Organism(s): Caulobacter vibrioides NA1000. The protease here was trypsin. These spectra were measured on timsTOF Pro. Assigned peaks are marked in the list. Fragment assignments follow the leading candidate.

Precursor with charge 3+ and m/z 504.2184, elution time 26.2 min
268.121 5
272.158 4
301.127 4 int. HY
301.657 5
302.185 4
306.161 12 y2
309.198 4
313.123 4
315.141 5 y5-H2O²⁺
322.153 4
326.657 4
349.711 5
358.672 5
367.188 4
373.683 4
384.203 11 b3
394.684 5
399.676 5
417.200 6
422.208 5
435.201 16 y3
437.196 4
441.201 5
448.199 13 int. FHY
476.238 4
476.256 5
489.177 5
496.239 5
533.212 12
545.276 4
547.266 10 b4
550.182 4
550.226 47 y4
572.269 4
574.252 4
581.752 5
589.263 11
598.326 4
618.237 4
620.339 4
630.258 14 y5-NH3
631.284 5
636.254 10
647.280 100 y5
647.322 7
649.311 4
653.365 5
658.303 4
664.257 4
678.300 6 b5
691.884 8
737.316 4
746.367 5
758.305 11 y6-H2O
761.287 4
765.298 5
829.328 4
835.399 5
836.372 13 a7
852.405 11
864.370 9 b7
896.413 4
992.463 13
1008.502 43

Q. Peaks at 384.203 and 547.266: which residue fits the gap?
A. Gap 163.063: tyrosine (Y), residue mass 163.063.

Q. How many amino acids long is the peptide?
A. Residues: 12.

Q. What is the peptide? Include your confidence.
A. VFHYMGEPDEMR - 99%